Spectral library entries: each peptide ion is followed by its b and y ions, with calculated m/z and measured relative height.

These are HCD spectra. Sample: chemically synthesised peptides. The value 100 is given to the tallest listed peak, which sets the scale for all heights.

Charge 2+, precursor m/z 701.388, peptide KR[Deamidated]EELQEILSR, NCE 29
(1273.6747, 16) = y(10)
(1140.6259, 1) = b(9)
(1116.5895, 100) = y(9)
(1027.5419, 3) = b(8)
(987.5469, 24) = y(8)
(914.4578, 2) = b(7)
(858.5043, 21) = y(7)
(745.4203, 21) = y(6)
(657.3566, 1) = b(5)
(637.3409, 8) = y(10)^2
(617.3617, 13) = y(5)
(544.2726, 2) = b(4)
(488.3191, 10) = y(4)
(415.2299, 3) = b(3)
(375.2350, 11) = y(3)
(286.1874, 6) = b(2)
(262.1510, 8) = y(2)
(175.1190, 7) = y(1)

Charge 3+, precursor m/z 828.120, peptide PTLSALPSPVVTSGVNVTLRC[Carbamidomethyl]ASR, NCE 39
(1420.7325, 4) = y(13)
(1319.6848, 4) = y(12)
(1232.6528, 2) = y(11)
(1193.1495, 2) = y(23)^2
(1142.6257, 7) = y(22)^2
(1086.0837, 15) = y(21)^2
(1076.5630, 3) = y(9)
(1042.5676, 8) = y(20)^2
(1007.0491, 14) = y(19)^2
(950.5071, 100) = y(18)^2
(901.9807, 14) = y(17)^2
(863.4516, 2) = y(7)
(858.4647, 30) = y(16)^2
(809.9383, 4) = y(15)^2
(760.4041, 11) = y(14)^2
(710.8699, 5) = y(13)^2
(616.8300, 2) = y(11)^2
(588.3193, 2) = y(10)^2
(493.2188, 8) = y(4)
(470.2609, 10) = b(5)
(399.2238, 12) = b(4)
(333.1881, 2) = y(3)
(312.1918, 9) = b(3)
(262.1510, 3) = y(2)
(199.1077, 33) = b(2)
(175.1190, 23) = y(1)

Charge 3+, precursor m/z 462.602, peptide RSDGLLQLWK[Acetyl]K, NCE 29
(883.4996, 1) = b(8)
(857.5244, 3) = y(6)
(770.4155, 19) = b(7)
(744.4403, 15) = y(5)
(642.3569, 32) = b(6)
(616.3817, 34) = y(4)
(529.2729, 100) = b(5)
(503.2976, 35) = y(3)
(416.1888, 23) = b(4)
(359.1674, 4) = b(3)
(321.6821, 4) = b(6)^2
(317.2183, 23) = y(2)
(308.6945, 3) = y(4)^2
(147.1128, 4) = y(1)

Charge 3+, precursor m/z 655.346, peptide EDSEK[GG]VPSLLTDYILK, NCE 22
(1162.6718, 20) = y(10)
(1099.5266, 6) = b(9)
(1065.6190, 10) = y(9)
(978.5870, 7) = y(8)
(865.5029, 38) = y(7)
(860.4800, 13) = y(14)^2
(802.3577, 36) = b(6)
(752.4189, 65) = y(6)
(703.2893, 6) = b(5)
(651.3712, 18) = y(5)
(606.8090, 11) = b(10)^2
(581.8395, 100) = y(10)^2
(550.2669, 11) = b(9)^2
(536.3442, 5) = y(4)
(433.2551, 14) = y(7)^2
(376.7131, 5) = y(6)^2
(260.1969, 8) = y(2)
(245.0768, 7) = b(2)
(147.1128, 7) = y(1)

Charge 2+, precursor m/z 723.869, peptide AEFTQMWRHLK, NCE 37
(1375.6940, 3) = y(10)
(1300.6255, 3) = b(10)
(1246.6514, 22) = y(9)
(1187.5415, 16) = b(9)
(1099.5829, 45) = y(8)
(1050.4825, 30) = b(8)
(998.5353, 47) = y(7)
(870.4767, 60) = y(6)
(739.4362, 43) = y(5)
(708.3021, 2) = b(6)
(688.3506, 5) = y(10)^2
(623.8293, 12) = y(9)^2
(594.2744, 7) = b(9)^2
(577.2617, 3) = b(5)
(553.3569, 21) = y(4)
(550.2951, 14) = y(8)^2
(525.7449, 3) = b(8)^2
(499.7713, 6) = y(7)^2
(449.2031, 11) = b(4)
(397.2558, 20) = y(3)
(348.1554, 18) = b(3)
(260.1969, 22) = y(2)
(201.0870, 100) = b(2)
(147.1128, 27) = y(1)

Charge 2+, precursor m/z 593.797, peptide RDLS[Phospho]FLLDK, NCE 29
(1040.4812, 22) = b(8)
(925.4543, 23) = b(7)
(812.3702, 27) = b(6)
(375.2238, 33) = y(3)
(262.1397, 87) = y(2)
(147.1128, 100) = y(1)

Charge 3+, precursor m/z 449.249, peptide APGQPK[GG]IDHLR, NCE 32
(992.5636, 39) = y(7)
(895.5108, 8) = y(6)
(653.3729, 25) = y(5)
(637.8518, 9) = y(10)^2
(589.3254, 13) = y(9)^2
(560.8147, 2) = y(8)^2
(540.2889, 23) = y(4)
(496.7854, 100) = y(7)^2
(448.2591, 5) = y(6)^2
(425.2619, 29) = y(3)
(354.1772, 5) = b(4)
(327.1901, 1) = y(5)^2
(288.2030, 6) = y(2)
(270.6481, 2) = y(4)^2
(226.1186, 2) = b(3)
(213.1346, 5) = y(3)^2
(175.1190, 9) = y(1)
(169.0972, 6) = b(2)

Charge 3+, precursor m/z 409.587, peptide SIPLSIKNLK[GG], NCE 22
(929.5778, 5) = y(7)
(816.4938, 28) = y(6)
(729.4617, 3) = y(5)
(616.3777, 4) = y(4)
(513.8190, 100) = y(8)^2
(488.2827, 2) = y(3)
(465.2926, 2) = y(7)^2
(408.7505, 3) = y(6)^2
(374.2398, 2) = y(2)
(298.1761, 3) = b(3)
(261.1557, 9) = y(1)
(201.1234, 24) = b(2)

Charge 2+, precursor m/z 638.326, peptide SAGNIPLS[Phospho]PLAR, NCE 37
(833.4281, 42) = y(7)
(623.2913, 7) = y(5)
(456.2929, 100) = y(4)
(443.2249, 25) = b(5)
(417.2177, 26) = y(7)^2
(330.1408, 81) = b(4)
(246.1561, 9) = y(2)
(216.0979, 27) = b(3)
(175.1190, 38) = y(1)
(159.0764, 66) = b(2)

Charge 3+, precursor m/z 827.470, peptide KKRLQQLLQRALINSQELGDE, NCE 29
(1167.1742, 12) = b(20)^2
(1109.6608, 19) = b(19)^2
(1081.1500, 15) = b(18)^2
(1024.6080, 100) = b(17)^2
(960.0867, 38) = b(16)^2
(896.0574, 19) = b(15)^2
(852.5414, 38) = b(14)^2
(795.5200, 27) = b(13)^2
(738.9779, 19) = b(12)^2
(562.2355, 4) = y(5)
(526.3824, 8) = b(4)
(504.8375, 8) = b(8)^2
(448.2954, 8) = b(7)^2
(433.1929, 15) = y(4)
(413.2983, 8) = b(3)
(320.1089, 12) = y(3)
(263.0874, 31) = y(2)
(148.0604, 58) = y(1)
(129.1022, 77) = b(2)^2

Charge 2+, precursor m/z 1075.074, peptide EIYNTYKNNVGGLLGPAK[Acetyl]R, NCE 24
(1579.8115, 35) = b(14)
(1365.7961, 55) = y(13)
(1239.6005, 12) = b(10)
(1237.7012, 79) = y(12)
(1140.5320, 13) = b(9)
(1123.6582, 49) = y(11)
(1010.5524, 18) = y(18)^2
(1009.6153, 14) = y(10)
(954.0103, 70) = y(17)^2
(910.5469, 78) = y(9)
(872.4786, 55) = y(16)^2
(796.5040, 20) = y(7)
(764.9333, 13) = y(14)^2
(683.4199, 38) = y(6)
(621.2878, 13) = b(5)
(570.3358, 100) = y(5)
(513.3143, 42) = y(4)
(175.1190, 37) = y(1)

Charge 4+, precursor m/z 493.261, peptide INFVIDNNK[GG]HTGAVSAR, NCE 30
(1040.5596, 5) = y(9)
(798.4217, 60) = y(8)
(748.8818, 100) = y(13)^2
(692.3398, 80) = y(12)^2
(661.3628, 19) = y(7)
(634.8264, 26) = y(11)^2
(581.6359, 6) = y(15)^3
(577.8049, 12) = y(10)^2
(560.3151, 18) = y(6)
(532.6132, 4) = y(14)^3
(520.7834, 11) = y(9)^2
(503.2936, 5) = y(5)
(499.5903, 15) = y(13)^3
(474.2711, 5) = b(4)
(432.2565, 6) = y(4)
(399.7145, 4) = y(8)^2
(375.2027, 15) = b(3)
(333.1881, 21) = y(3)
(228.1343, 22) = b(2)
(175.1190, 5) = y(1)

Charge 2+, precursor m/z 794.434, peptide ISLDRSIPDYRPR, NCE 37
(1003.5320, 7) = y(8)
(997.5313, 100) = b(9)
(707.3779, 10) = b(12)^2
(672.3675, 5) = b(6)
(658.8515, 9) = b(11)^2
(591.3362, 55) = y(4)
(585.3355, 9) = b(5)
(580.3202, 10) = y(9)^2
(402.2116, 2) = y(6)^2
(272.1717, 22) = y(2)
(201.1234, 6) = b(2)
(175.1190, 17) = y(1)

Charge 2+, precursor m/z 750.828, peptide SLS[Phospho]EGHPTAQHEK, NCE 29
(1133.5334, 9) = y(10)
(1088.4408, 4) = b(10)
(1004.4908, 13) = y(9)
(947.4694, 5) = y(8)
(810.4105, 100) = y(7)
(713.3577, 4) = y(6)
(691.2447, 15) = b(6)
(677.7748, 12) = b(12)^2
(650.7695, 14) = y(11)^2
(612.3100, 7) = y(5)
(567.2703, 23) = y(10)^2
(541.2729, 7) = y(4)
(502.7491, 6) = y(9)^2
(474.2383, 11) = y(8)^2
(413.2143, 13) = y(3)
(276.1554, 13) = y(2)
(201.1234, 4) = b(2)
(147.1128, 3) = y(1)